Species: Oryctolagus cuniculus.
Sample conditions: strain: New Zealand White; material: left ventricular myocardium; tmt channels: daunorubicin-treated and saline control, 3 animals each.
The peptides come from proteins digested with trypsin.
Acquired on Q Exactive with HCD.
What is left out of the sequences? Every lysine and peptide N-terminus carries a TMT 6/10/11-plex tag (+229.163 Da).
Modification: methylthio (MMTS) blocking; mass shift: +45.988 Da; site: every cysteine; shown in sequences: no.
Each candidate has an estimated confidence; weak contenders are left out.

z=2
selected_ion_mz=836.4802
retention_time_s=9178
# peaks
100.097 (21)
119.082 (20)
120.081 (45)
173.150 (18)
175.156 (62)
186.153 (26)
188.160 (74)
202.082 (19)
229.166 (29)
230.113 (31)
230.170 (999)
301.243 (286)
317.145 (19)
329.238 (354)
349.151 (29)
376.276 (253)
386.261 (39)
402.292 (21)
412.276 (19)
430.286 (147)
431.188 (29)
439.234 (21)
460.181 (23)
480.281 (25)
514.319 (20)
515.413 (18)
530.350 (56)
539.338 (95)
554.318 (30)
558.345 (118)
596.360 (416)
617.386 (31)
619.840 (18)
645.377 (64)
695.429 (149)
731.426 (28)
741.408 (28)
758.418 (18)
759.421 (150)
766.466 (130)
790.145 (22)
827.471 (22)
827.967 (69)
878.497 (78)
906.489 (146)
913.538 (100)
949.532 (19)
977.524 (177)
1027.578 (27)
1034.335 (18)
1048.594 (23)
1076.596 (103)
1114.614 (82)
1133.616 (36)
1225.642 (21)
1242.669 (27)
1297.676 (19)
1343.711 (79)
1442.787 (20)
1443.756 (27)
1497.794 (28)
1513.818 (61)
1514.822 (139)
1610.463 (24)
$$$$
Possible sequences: {"VTQSNFAVGYK": "firm, 99%"}
Modified residues: only the fixed ones
Share of listed intensity explained: 85%
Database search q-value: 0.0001
Protein: Non-selective voltage-gated ion channel VDAC1 (VDAC1, Q9TT15)
Protein positions: 164-174
Measured neutral mass: 1670.946 Da
Order not fixed by the main ion series: none
Identified fragments: y1 376.276; y2 539.338; y3 596.360; y4 695.429; y5 766.466; y6 913.538; y7 1027.578; y8 1114.614; y9 1242.669; y10 1343.711; b1 329.238; b2 430.286; b3 558.345; b4 645.377; b5 759.421; b6 906.489; b7 977.524; b8 1076.596; b9 1133.616; y9-NH3 1225.642; b2-H2O 412.276; b5-H2O 741.408; a1 301.243; a2 402.292; a3 530.350; a4 617.386; a5 731.426; a6 878.497; a7 949.532; a8 1048.594; prec-H2O++ 827.471; prec-NH3++ 827.967; internal SN 202.082; internal TQ 230.113; internal TQS 317.145; internal SNF 349.151; internal TQSN 431.188; Imm-F 120.081; whole tag 230.170